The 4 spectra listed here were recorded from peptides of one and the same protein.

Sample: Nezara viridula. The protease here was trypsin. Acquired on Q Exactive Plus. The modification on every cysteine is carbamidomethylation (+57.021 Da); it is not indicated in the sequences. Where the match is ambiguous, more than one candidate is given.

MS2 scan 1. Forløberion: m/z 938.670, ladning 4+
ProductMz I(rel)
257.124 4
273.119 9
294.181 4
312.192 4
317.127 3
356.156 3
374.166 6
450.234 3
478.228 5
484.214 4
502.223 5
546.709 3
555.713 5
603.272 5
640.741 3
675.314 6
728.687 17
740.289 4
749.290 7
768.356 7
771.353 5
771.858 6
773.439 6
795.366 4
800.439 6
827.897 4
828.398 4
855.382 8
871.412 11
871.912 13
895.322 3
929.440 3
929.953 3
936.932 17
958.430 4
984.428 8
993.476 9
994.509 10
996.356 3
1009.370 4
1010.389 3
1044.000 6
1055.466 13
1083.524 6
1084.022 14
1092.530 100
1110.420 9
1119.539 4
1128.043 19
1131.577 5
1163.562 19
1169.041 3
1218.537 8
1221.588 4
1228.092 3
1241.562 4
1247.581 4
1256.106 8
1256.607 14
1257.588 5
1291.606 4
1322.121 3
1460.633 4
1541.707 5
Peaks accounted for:
m/z 800.439: y7
m/z 994.509: y9 +GH
m/z 1131.577: y10 +H
m/z 1291.606: y11 +C
m/z 1541.707: y13 +SY
m/z 771.353: y13++
m/z 827.897: y14++ +L
m/z 871.412: y15++ +S
m/z 936.932: y16++ +M
m/z 993.476: y17++ +L
m/z 1044.000: y18++ +T
m/z 1092.530: y19++ +P
m/z 728.687: y19+++
m/z 1128.043: y20++ +A
m/z 1163.562: y21++ +A
m/z 1256.106: y23++ +GQ
m/z 273.119: b3 +NSA
m/z 374.166: b4 +T
m/z 502.223: b5 +Q
m/z 603.272: b6 +T
m/z 1009.370: b9 +CMD
m/z 1110.420: b10 +T
m/z 1083.524: y19-H2O++
m/z 1119.539: y20-NH3++
m/z 1247.581: y23-NH3++
m/z 356.156: b4-H2O
m/z 484.214: b5-H2O
m/z 257.124: int(GQA)
m/z 294.181: int(PTL-H2O)
m/z 312.192: int(PTL)
m/z 317.127: int(MGQ)
m/z 771.858: y13++ isotope
m/z 828.398: y14++ isotope
m/z 871.912: y15++ isotope
m/z 1084.022: y19-H2O++ isotope
m/z 1256.607: y23++ isotope
Top candidate: NSATQTCMDTMGQAAPTLMSLSYCHGHGNNQLVR, 0.99
Likely also present: VASGYPGYYPSVIGGGAYAESGYDQSAK (3+), giving b5 478.228, y7 768.356, b8 795.366, y8 855.382, b9 958.430, y9 984.428, y10 1055.466, y15 1460.633

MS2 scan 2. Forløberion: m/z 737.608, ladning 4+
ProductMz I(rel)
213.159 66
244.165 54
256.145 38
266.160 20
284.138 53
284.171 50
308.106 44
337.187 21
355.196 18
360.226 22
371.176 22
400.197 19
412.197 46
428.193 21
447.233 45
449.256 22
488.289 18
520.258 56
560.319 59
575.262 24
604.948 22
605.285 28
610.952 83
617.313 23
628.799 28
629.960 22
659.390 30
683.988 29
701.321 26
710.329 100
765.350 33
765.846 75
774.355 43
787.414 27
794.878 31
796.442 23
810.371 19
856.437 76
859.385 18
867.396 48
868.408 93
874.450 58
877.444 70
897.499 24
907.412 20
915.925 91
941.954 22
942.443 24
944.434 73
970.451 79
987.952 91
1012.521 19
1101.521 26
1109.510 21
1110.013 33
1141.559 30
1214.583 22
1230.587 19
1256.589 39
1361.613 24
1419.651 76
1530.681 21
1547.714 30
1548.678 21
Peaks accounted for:
m/z 284.171: y2 +HK
m/z 447.233: y3 +Y
m/z 560.319: y4 +L
m/z 659.390: y5 +V
m/z 796.442: y6 +H
m/z 897.499: y7 +T
m/z 449.256: y7++
m/z 1012.521: y8 +D
m/z 1141.559: y9 +E
m/z 1256.589: y10 +D
m/z 628.799: y10++
m/z 1419.651: y11 +Y
m/z 710.329: y11++
m/z 1547.714: y12 +Q
m/z 774.355: y12++
m/z 867.396: y13++ +W
m/z 915.925: y14++ +P
m/z 610.952: y14+++
m/z 944.434: y15++ +G
m/z 629.960: y15+++
m/z 987.952: y16++ +S
m/z 1109.510: y19++ +GSV
m/z 1214.583: y21++ +PL
m/z 213.159: b2 +LV
m/z 360.226: b3 +F
m/z 520.258: b4 +C
m/z 617.313: b5 +P
m/z 787.414: b7 +LG
m/z 874.450: b8 +S
m/z 266.160: y2-H2O
m/z 701.321: y11-H2O++
m/z 1530.681: y12-NH3
m/z 765.350: y12-H2O++
m/z 765.846: y12-NH3++
m/z 907.412: y14-NH3++
m/z 856.437: b8-H2O
m/z 256.145: int(PW-CO)
m/z 284.138: int(PW)
m/z 308.106: int(FC)
m/z 355.196: int(PLGS)
m/z 371.176: int(CPL)
m/z 412.197: int(PWQ)
m/z 428.193: int(CPLG)
m/z 575.262: int(PWQY)
m/z 1110.013: y19++ isotope
Top candidate: LVFCPLGSVSGPWQYDEDTHVLYHK, 0.99

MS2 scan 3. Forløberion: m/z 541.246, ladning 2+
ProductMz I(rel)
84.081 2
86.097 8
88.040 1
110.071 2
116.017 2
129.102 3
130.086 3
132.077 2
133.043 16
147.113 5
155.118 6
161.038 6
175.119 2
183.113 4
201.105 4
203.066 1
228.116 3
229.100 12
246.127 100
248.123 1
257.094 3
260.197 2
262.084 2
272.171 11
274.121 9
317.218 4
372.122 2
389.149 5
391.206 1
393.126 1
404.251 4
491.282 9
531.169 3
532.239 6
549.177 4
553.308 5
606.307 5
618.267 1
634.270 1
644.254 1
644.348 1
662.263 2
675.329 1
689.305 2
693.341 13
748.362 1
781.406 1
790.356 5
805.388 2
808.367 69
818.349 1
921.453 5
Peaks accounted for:
m/z 147.113: y1 +K
m/z 260.197: y2 +I
m/z 317.218: y3 +G
m/z 404.251: y4 +S
m/z 491.282: y5 +S
m/z 606.307: y6 +D
m/z 693.341: y7 +S
m/z 808.367: y8 +D
m/z 921.453: y9 +I
m/z 274.121: b2 +CI
m/z 389.149: b3 +D
m/z 129.102: y1-H2O
m/z 130.086: y1-NH3
m/z 675.329: y7-H2O
m/z 790.356: y8-H2O
m/z 133.043: a1
m/z 246.127: a2
m/z 532.239: prec-H2O++
m/z 203.066: int(DS)
m/z 84.081: immonium K-NH3
m/z 86.097: immonium L/I
m/z 88.040: immonium D
Top candidate: CIDSDSSGIK, 0.99

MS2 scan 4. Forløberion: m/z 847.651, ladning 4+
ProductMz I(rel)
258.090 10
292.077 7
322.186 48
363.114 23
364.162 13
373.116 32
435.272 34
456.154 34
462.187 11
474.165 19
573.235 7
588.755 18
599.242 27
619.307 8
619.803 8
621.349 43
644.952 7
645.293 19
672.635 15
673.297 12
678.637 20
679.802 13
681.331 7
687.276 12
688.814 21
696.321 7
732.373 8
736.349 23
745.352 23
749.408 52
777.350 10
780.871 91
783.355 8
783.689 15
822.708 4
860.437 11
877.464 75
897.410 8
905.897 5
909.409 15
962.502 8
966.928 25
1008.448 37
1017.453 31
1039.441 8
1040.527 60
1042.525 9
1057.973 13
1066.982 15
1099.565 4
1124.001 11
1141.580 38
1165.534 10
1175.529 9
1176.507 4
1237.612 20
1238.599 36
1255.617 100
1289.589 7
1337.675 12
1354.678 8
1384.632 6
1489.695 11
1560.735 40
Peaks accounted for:
m/z 322.186: y2 +FR
m/z 435.272: y3 +I
m/z 621.349: y4 +W
m/z 749.408: y5 +Q
m/z 877.464: y6 +Q
m/z 1040.527: y7 +Y
m/z 1141.580: y8 +T
m/z 1255.617: y9 +N
m/z 1354.678: y10 +V
m/z 292.077: b2 +CM
m/z 363.114: b3 +A
m/z 462.187: b4 +V
m/z 599.242: b5 +H
m/z 1039.441: b9
m/z 1176.507: b10 +H
m/z 588.755: b10++
m/z 1289.589: b11 +L
m/z 645.293: b11++
m/z 688.814: b12++ +S
m/z 1489.695: b13 +L
m/z 745.352: b13++
m/z 1560.735: b14 +A
m/z 780.871: b14++
m/z 909.409: b16++ +PC
m/z 966.928: b17++ +D
m/z 644.952: b17+++
m/z 1017.453: b18++ +T
m/z 678.637: b18+++
m/z 1066.982: b19++ +V
m/z 1124.001: b20++ +N
m/z 783.355: b21+++ +T
m/z 732.373: y5-NH3
m/z 860.437: y6-NH3
m/z 1237.612: y9-H2O
m/z 1238.599: y9-NH3
m/z 619.307: y9-H2O++
m/z 619.803: y9-NH3++
m/z 679.802: b12-H2O++
m/z 736.349: b13-H2O++
m/z 1008.448: b18-H2O++
m/z 1057.973: b19-H2O++
m/z 1165.534: b21-H2O++
m/z 258.090: int(PC)
m/z 373.116: int(PCD)
m/z 474.165: int(PCDT)
m/z 573.235: int(PCDTV)
m/z 687.276: int(PCDTVN)
m/z 783.689: b21+++ isotope
Top candidate: CMAVHPQSQHLSLAPCDTVNTYQQWIFR, 0.99

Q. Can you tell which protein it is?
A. Polypeptide N-acetylgalactosaminyltransferase (NEZAVI_LOCUS12276, A0A9P0MST1).

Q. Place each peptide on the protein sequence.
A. NSATQTCMDTMGQAAPTLMSLSYCHGHGNNQLVR (462-495), CIDSDSSGIK (508-517), LVFCPLGSVSGPWQYDEDTHVLYHK (518-542), CMAVHPQSQHLSLAPCDTVNTYQQWIFR (547-574).

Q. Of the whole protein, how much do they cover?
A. 97 out of 579 residues (17%).